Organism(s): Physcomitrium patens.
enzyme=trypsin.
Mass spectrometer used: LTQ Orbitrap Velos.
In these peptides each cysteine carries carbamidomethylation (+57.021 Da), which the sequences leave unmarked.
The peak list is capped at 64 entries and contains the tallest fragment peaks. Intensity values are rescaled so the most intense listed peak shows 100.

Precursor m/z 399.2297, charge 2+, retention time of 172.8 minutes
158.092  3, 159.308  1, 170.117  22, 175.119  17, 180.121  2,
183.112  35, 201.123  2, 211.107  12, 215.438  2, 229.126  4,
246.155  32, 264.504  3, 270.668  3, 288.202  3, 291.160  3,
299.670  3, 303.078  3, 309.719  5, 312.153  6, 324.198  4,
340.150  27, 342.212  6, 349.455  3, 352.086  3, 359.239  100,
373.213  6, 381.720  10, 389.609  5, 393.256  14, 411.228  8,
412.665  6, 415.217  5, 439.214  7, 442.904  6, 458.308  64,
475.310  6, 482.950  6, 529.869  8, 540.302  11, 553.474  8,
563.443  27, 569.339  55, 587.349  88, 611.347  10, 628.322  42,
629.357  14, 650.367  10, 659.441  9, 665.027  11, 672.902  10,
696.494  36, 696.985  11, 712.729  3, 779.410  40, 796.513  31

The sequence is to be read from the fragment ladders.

Converting the precursor at m/z 399.2297 (2+) to neutral mass gives 796.445 Da.

y series read C-terminus first; origin at water plus a proton (19.018):
y1 175.119: +156.101 = R
y2 246.155: +71.036 = A
y3 359.239: +113.084 = L/I
y4 458.308: +99.069 = V
y5 587.349: +129.041 = E
Last y ion to whole peptide (MH+): 210.10 = a gap, left open

For the b series, read from the N-terminus and start from a proton (1.007):
b(n) 211.107: +210.100 = a gap, left open
b(n) 340.150: +129.043 = E
b(n) 439.214: +99.064 = V
From the final b ion to the whole peptide (MH+ minus water): 340.23 = a gap, left open

Together the steps give (210.100 Da)EVLAR, with each open stretch written as its mass. L stands for leucine or isoleucine, which have the same mass.

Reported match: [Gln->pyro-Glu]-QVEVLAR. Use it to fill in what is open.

Gap 210.100 -> [Gln->pyro-Glu]-QV (210.100)
Calculated mass 796.444 Da; observed 796.445 Da.

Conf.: near certain
Annotated peaks:
| m/z | ion |
|---|---|
| 158.092 | y1-NH3 |
| 175.119 | y1 |
| 183.112 | a2 |
| 211.107 | b2 |
| 229.126 | y2-NH3 |
| 246.155 | y2 |
| 312.153 | a3 |
| 340.150 | b3 |
| 342.212 | y3-NH3 |
| 359.239 | y3 |
| 439.214 | b4 |
| 458.308 | y4 |
| 569.339 | y5-H2O |
| 587.349 | y5 |